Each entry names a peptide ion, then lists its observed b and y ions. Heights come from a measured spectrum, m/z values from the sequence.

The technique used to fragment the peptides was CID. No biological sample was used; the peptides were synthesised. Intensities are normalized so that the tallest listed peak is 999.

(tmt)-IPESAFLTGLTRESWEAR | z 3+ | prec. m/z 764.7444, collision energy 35
246.156	70	y2
343.254	120	b1
561.278	10	y4
569.350	20	b3
648.310	40	y5
656.382	20	b4
709.873	10	y12++
727.419	50	b5
777.353	20	y6
822.962	30	b13++
862.442	110	y15++
866.478	20	b14++
874.487	50	b6
959.517	50	b15++
975.489	999	y17++
987.571	20	b7
1024.039	420	b16++
1059.557	40	b17++
1145.640	10	b9

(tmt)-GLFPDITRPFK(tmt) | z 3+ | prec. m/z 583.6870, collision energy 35
287.192	20	b1
310.702	20	y3++
376.276	90	y1
400.276	50	b2
439.276	10	y5++
495.819	999	y6++
523.344	30	y2
547.344	130	b3
553.332	40	y7++
565.332	460	b8++
601.858	30	y8++
620.397	240	y3
675.393	30	y9++
687.393	50	b10++
731.935	20	y10++
759.424	529	b5
872.508	30	b6

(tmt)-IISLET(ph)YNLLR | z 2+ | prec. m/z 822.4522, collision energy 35
288.203	30	y2
343.254	420	b1
401.287	80	y3
430.207	20	y6++
456.338	310	b2
515.330	200	y4
543.370	190	b3
551.271	40	y8++
594.787	220	y9++
651.329	50	y10++
656.454	160	b4
678.393	999	y5
785.497	270	b5
859.407	70	y6
966.511	40	b6
988.450	70	y7
1101.534	70	y8
1129.574	20	b7
1188.566	120	y9
1243.617	40	b8
1301.650	150	y10
1356.701	60	b9
1469.785	110	b10

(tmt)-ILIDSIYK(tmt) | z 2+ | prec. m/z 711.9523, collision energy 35
343.254	320	b1
376.276	170	y1
456.338	390	b2
539.339	400	y2
540.829	30	y7++
569.422	270	b3
652.423	100	y3
684.449	999	b4
739.455	979	y4
771.481	160	b5
854.482	490	y5
884.565	160	b6
967.566	380	y6
1047.629	130	b7
1080.650	579	y7

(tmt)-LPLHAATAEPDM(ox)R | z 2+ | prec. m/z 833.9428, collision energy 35
322.154	444	y2
343.254	555	b1
534.234	444	y4
553.391	111	b3
662.819	333	y12++
663.277	222	y5
690.450	333	b4
761.487	222	b5
906.399	222	y8
977.436	222	y9
1133.652	999	b9
1324.631	777	y12
1345.731	999	b11

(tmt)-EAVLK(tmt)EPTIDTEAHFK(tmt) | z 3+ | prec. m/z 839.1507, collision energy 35
330.705	36	y3++
359.213	108	b1
366.224	36	y4++
376.276	229	y1
430.250	108	b2
481.269	84	y6++
500.334	84	b5++
523.344	301	y2
529.318	144	b3
538.782	48	y7++
564.855	590	b6++
595.324	72	y8++
613.381	60	b7++
642.402	132	b4
660.403	277	y3
663.905	144	b8++
694.375	156	y10++
720.447	180	b9++
731.440	253	y4
758.896	48	y11++
777.961	999	b10++
828.485	84	b11++
860.483	72	y5
893.006	144	b12++
928.524	277	b13++
937.525	48	y12++
961.530	445	y6
994.067	241	y13++
997.054	253	b14++
999.660	60	b5
1043.601	132	y14++
1070.588	108	b15++
1076.557	144	y7
1079.120	156	y15++
1128.703	96	b6
1189.641	48	y8
1387.742	253	y10
1439.887	12	b9
1516.785	12	y11
1554.914	36	b10
1856.042	36	b13

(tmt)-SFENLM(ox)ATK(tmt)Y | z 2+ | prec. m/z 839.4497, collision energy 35
317.202	126	b1
464.271	105	b2
539.339	273	y2
593.313	484	b3
640.387	284	y3
707.356	410	b4
711.424	410	y4
748.913	999	b9++
820.440	452	b5
858.459	158	y5
967.476	179	b6
971.543	105	y6
1038.513	137	b7
1085.586	294	y7
1139.560	116	b8
1214.629	105	y8
1361.697	105	y9

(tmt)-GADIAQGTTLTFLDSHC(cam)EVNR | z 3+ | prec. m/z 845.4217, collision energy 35
289.162	30	y2
358.229	70	b2
388.230	180	y3
407.685	70	y6++
451.201	260	y7++
473.256	529	b3
508.714	60	y8++
517.273	240	y4
565.256	150	y9++
586.340	729	b4
638.791	150	y10++
657.377	689	b5
677.304	509	y5
689.314	370	y11++
745.856	230	y12++
785.435	539	b6
796.380	150	y13++
814.362	749	y6
875.415	100	y15++
901.394	500	y7
929.481	80	b16++
939.444	50	y16++
943.505	260	b8
974.963	40	y17++
1009.496	200	b17++
1016.421	999	y8
1031.505	260	y18++
1044.552	230	b9
1074.017	490	b18++
1089.018	100	y19++
1123.552	310	b19++
1124.537	80	y20++
1129.505	579	y9
1157.636	290	b10
1180.573	320	b20++
1258.684	160	b11
1276.574	440	y10
1377.622	410	y11
1405.752	40	b12
1490.706	90	y12
1518.837	40	b13
1591.753	30	y13
1633.864	120	b14
1692.801	10	y14
1720.896	30	b15